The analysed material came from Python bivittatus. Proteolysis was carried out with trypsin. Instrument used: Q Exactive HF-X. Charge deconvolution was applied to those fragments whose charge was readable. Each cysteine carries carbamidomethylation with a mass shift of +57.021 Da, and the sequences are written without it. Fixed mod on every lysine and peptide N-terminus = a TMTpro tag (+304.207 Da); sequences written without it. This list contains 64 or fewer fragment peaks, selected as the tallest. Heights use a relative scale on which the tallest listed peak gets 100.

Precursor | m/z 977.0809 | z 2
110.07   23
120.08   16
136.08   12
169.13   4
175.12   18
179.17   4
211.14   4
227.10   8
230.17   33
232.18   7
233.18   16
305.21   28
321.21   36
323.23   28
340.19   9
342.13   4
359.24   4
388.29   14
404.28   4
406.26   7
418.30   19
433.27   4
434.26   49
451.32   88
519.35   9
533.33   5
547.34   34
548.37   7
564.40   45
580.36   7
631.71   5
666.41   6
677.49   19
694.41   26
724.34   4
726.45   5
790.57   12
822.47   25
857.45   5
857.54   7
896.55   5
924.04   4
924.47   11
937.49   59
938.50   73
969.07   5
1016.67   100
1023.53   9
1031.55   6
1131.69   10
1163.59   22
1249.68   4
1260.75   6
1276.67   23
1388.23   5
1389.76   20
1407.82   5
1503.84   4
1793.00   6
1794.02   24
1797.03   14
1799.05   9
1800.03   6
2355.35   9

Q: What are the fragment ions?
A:
451.32,y1+
564.40,y2+
677.49,y3+
790.57,y4+
1016.67,y6+
1131.69,y7+
434.26,b1+
547.34,b2+
694.41,b3+
822.47,b4+
937.49,b5+
1163.59,b7+
1276.67,b8+
1389.76,b9+
406.26,a1+
519.35,a2+
666.41,a3+
227.10,internal PE
340.19,internal PEL
342.13,internal DPE
120.08,F immonium
305.21,tag ion

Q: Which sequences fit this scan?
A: ELFQDPELILK
Est. probability: 99%
Other contenders: n/a